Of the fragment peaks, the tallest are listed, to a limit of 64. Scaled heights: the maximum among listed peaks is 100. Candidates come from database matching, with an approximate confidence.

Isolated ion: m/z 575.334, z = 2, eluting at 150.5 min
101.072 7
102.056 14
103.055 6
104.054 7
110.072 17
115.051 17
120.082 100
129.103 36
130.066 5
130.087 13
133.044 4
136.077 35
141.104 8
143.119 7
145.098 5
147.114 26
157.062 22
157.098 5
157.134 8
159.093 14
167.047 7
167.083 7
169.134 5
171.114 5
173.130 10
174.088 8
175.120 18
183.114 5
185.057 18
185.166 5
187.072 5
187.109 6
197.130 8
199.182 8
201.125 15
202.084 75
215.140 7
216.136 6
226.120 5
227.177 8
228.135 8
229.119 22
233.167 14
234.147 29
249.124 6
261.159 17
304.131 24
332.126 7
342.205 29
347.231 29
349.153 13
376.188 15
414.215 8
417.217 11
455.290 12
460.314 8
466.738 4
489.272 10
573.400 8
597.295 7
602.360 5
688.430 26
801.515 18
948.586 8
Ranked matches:
1. SNFLDLILSK, 50%
2. SNFLDLLLSK, 50%
Interpreted peaks for the leading candidate: 147.114 (y1+), 234.147 (y2+), 347.231 (y3+), 460.314 (y4+), 573.400 (y5+), 688.430 (y6+), 801.515 (y7+), 948.586 (y8+), 202.084 (b2+), 349.153 (b3+), 129.103 (y1-H2O+), 130.087 (y1-NH3+), 216.136 (y2-H2O+), 185.057 (b2-NH3+), 332.126 (b3-NH3+), 174.088 (a2+), 173.130 (int(LS-CO)), 183.114 (int(LS-H2O)), 199.182 (int(LI-CO)), 201.125 (int(LS)), 227.177 (int(LI)), 229.119 (int(LD)), 233.167 (int(FL-CO)), 261.159 (int(FL)), 342.205 (int(LDL)), 376.188 (int(FLD)), 455.290 (int(LDLI)), 489.272 (int(FLDL)), 120.082 (immonium F)

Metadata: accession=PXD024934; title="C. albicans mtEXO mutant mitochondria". Material from Candida albicans was analysed. Conditions of this sample: material: isolated mitochondria; extract: FASP trypsin digest. Protein cleavage by trypsin. Note that the data were acquired on LTQ Orbitrap Elite with HCD fragmentation.